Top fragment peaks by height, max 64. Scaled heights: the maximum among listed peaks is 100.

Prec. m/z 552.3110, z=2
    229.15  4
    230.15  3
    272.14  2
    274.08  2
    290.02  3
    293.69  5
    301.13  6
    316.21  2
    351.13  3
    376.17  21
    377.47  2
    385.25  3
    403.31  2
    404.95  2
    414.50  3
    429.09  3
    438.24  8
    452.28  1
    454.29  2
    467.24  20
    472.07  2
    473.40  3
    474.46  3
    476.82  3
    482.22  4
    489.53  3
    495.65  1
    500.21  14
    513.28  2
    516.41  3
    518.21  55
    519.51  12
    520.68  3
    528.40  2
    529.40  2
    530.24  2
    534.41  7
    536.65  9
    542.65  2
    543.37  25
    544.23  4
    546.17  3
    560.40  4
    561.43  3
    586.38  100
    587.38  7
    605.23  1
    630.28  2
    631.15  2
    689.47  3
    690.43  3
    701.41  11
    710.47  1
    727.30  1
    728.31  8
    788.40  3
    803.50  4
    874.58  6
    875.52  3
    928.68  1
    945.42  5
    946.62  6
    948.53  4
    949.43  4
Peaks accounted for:
586.38  y(3)
518.21  b(5)
543.37  precursor-H2O^2
376.17  y(1)
500.21  b(5)-H2O
701.41  y(4)
728.31  b(7)
438.24  y(6)^2
587.38  y(3) iso1
229.15  b(2)
788.40  y(5)
316.21  b(3)
Possible peptides: {"LDSSDPLK(tmt)": "99%"}
Mods: a TMT 6/10/11-plex tag on K8; Molecular formula: C45[13C]4H83N10[15N]O17; Monoisotopic mass: 1102.6073 Da; Error: +0.1 ppm; Intensity explained: 58%; Cleavages seen: 5 of 7; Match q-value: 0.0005; Taxon: Mus musculus

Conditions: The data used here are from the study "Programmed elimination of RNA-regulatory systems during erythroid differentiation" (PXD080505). Organisms in this study: Homo sapiens and Mus musculus. The sample: material: sorted blood reticulocytes; method: TMT multiplexed, SPS-MS3 with FAIMS; fraction: BPRP fraction 05. Digested with trypsin. Tandem mass spectra were obtained by CID. The fragment scans are low resolution (about ±0.5 m/z).